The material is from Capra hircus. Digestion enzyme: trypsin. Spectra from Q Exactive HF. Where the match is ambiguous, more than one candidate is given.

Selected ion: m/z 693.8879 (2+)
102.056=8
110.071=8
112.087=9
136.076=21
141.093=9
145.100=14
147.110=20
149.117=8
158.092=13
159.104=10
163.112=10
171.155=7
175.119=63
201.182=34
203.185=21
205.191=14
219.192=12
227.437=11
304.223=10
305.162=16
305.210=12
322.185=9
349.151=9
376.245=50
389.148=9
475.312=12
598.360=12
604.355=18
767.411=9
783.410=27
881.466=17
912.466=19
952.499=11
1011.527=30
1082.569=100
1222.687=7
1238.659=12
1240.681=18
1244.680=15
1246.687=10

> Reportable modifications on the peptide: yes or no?
Yes; an iTRAQ 8-plex tag on the N-terminus.

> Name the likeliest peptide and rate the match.
[+304.2054]-AVEYNALFR, very high

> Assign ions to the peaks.
102.06 = immonium E; 112.09 = immonium R-NH3; 136.08 = immonium Y; 158.09 = y1-NH3; 175.12 = y1; 305.16 = y2-NH3; 305.21 = intact tag; 322.19 = y2; 349.15 = int. YNA; 376.25 = b1; 475.31 = b2; 604.36 = b3; 767.41 = b4; 783.41 = y6; 881.47 = b5; 912.47 = y7; 952.50 = b6; 1011.53 = y8

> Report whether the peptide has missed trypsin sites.
No site was missed.

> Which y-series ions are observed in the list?
y1, y2, y6, y7 and y8.